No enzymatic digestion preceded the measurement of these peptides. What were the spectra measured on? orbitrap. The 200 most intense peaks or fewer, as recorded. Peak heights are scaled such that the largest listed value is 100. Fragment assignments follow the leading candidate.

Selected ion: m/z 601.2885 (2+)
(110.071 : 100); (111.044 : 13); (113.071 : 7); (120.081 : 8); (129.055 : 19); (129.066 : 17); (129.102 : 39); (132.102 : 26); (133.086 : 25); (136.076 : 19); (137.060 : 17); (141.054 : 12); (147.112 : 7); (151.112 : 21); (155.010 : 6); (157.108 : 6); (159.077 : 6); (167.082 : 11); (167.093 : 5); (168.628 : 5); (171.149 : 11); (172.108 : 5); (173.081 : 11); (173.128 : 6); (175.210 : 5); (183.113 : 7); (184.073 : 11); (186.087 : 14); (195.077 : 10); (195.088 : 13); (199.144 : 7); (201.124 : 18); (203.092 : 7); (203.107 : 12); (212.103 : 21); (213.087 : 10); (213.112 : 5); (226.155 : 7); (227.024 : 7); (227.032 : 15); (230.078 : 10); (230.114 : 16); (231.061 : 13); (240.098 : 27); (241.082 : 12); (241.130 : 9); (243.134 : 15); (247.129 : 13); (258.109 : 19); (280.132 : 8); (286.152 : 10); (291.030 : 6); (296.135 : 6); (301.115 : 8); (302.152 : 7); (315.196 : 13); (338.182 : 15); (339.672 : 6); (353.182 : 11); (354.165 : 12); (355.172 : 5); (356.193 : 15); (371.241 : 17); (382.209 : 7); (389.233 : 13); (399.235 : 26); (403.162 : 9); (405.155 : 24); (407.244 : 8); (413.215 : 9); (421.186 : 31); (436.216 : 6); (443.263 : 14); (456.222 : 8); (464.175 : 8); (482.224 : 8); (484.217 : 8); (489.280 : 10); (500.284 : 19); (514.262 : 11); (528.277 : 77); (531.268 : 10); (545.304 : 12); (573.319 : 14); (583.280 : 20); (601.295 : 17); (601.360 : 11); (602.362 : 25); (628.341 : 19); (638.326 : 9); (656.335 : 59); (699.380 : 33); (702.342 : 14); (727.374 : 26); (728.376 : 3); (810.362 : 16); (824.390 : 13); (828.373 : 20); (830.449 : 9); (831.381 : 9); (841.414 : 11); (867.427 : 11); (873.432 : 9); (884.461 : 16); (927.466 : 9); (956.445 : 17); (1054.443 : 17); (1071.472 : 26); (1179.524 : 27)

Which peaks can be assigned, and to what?
110.071 (immonium H); 132.102 (y1); 201.124 (y2-H2O); 230.114 (a2); 240.098 (b2-H2O); 241.082 (b2-NH3); 258.109 (b2); 296.135 (int TGH); 338.182 (y3-H2O); 353.182 (b3-H2O); 354.165 (b3-NH3); 355.172 (b3-NH3 isotope); 356.193 (y3); 413.215 (y4); 482.224 (b4-H2O); 514.262 (y5); 702.342 (y7); 828.373 (b8-H2O); 831.381 (y8)

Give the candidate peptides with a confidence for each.
QELETSTGHSL - confident, 99%
Looks chimeric with: RELEQANDDL (2+, m/z 601.79): 247.129 (y2); 286.152 (b2); 399.235 (b3); 528.277 (b4); 656.335 (b5); 727.374 (b6); 841.414 (b7); 956.445 (b8); 1071.472 (b9)